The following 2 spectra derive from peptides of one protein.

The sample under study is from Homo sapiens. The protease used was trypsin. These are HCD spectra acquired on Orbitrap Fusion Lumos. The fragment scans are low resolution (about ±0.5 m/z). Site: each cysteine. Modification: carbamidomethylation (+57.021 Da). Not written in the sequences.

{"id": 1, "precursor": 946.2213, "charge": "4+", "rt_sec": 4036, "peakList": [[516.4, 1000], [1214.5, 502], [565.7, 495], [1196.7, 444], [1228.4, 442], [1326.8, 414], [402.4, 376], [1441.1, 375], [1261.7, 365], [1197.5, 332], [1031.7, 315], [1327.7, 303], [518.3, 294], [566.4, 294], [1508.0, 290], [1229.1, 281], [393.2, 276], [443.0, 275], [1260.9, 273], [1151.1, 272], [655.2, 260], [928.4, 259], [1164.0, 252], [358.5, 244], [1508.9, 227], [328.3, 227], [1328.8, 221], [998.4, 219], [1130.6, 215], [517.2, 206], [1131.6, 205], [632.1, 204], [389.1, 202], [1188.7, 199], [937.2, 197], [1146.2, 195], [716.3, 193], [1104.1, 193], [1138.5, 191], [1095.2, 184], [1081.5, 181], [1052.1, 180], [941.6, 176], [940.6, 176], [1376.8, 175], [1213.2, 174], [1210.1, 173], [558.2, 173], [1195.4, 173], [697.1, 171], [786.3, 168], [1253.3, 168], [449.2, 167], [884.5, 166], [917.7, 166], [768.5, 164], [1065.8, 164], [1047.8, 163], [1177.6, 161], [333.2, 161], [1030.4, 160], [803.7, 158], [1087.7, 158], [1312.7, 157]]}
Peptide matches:
1) LVRPLHSVEVMETETARFETEISEDDIHANWK (99%)
Peak annotations: 333.2: y2 +WK, 518.3: y4 +AN, 655.2: y5 +H, 328.3: y5 2+, 768.5: y6 +I, 998.4: y8 +DD, 1214.5: y10 +SE, 1327.7: y11 +I, 1081.5: y18 2+, 1146.2: y19 2+ +E, 1196.7: y20 2+ +T, 1326.8: y22 2+ +ME, 1441.1: y24 2+ +EV, 402.4: b7 2+, 1031.7: b9 +VE, 516.4: b9 2+, 1130.6: b10 +V, 565.7: b10 2+, 1261.7: b11 +M, 1228.4: b21 2+, 1508.0: b26 2+, 1197.5: y10-NH3, 884.5: b8-H2O, 1104.1: b19-H2O 2+, 1328.8: y11 isotope

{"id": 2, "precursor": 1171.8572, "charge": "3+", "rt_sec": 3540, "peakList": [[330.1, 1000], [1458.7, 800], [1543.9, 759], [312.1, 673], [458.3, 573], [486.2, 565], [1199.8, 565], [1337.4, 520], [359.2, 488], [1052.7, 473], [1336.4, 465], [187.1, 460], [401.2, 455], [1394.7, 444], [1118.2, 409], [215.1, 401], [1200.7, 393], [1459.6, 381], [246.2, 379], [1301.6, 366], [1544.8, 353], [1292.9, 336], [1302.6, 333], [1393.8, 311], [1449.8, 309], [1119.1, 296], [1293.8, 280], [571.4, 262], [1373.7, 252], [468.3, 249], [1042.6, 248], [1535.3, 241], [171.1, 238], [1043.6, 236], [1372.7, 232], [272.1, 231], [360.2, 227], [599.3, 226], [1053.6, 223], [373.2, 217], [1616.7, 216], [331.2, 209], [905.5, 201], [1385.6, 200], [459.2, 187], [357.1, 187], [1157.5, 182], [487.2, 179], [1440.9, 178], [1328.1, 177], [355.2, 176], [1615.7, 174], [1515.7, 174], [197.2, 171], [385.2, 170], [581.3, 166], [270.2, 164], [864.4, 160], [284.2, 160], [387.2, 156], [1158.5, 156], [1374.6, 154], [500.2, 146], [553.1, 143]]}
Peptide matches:
1) LTDVGIEDSGEYMCEAQNEAGSDHCSSIVIVK (99%)
Peak annotations: 246.2: y2 +VK, 359.2: y3 +I, 458.3: y4 +V, 571.4: y5 +I, 373.2: y7 2+ +SS, 905.5: y8 +C, 1042.6: y9 +H, 1157.5: y10 +D, 1301.6: y12 +GS, 1372.7: y13 +A, 1615.7: y15 +NE, 1052.7: y19 2+, 1118.2: y20 2+ +M, 1199.8: y21 2+ +Y, 1292.9: y23 2+ +GE, 1336.4: y24 2+ +S, 1393.8: y25 2+ +D, 215.1: b2 +LT, 330.1: b3 +D, 486.2: b5 +VG, 599.3: b6 +I, 197.2: b2-H2O, 312.1: b3-H2O, 468.3: b5-H2O, 581.3: b6-H2O, 187.1: a2, 401.2: a4, 459.2: y4 isotope, 487.2: b5 isotope, 1158.5: y10 isotope, 1302.6: y12 isotope, 1616.7: y15 isotope

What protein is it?
Titin (TTN, Q8WZ42).